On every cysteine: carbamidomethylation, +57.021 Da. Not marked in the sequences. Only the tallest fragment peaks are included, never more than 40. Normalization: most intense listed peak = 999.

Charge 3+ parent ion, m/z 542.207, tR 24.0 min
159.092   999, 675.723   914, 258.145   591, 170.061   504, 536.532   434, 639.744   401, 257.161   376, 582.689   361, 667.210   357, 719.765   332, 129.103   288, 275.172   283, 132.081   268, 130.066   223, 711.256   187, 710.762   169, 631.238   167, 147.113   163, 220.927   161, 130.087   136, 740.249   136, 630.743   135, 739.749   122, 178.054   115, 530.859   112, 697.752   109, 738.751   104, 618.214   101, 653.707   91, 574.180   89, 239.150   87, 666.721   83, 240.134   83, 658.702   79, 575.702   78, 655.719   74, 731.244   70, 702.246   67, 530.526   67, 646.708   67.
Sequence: WCGTTQNYDADQK plus a calcium ion in place of two protons (+37.947 Da), site not determined, probability 0.40 / something unlisted, probability 0.60
Neutral mass: 1623.599 Da
Explained peaks:
- 147.11: y(1)
- 275.17: y(2)
- 639.74: y(11)(2+)
- 719.77: y(12)(2+)
- 129.10: y(1)-H2O
- 130.09: y(1)-NH3
- 257.16: y(2)-H2O
- 258.15: y(2)-NH3
- 630.74: y(11)-H2O(2+)
- 631.24: y(11)-NH3(2+)
- 710.76: y(12)-H2O(2+)
- 711.26: y(12)-NH3(2+)
- 536.53: p-NH3(3+)
- 159.09: W immonium

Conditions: The sample was sourced from Homo sapiens. The study asks whether fibronectin fibril formation starts with an enzyme-dependent step before force transmission, namely fibronectin oxidation by lysyl oxidase family members. Mass spectrometry was used to detect oxidation of lysine residues on fibronectin. The protease used was trypsin. Fragmentation type: HCD.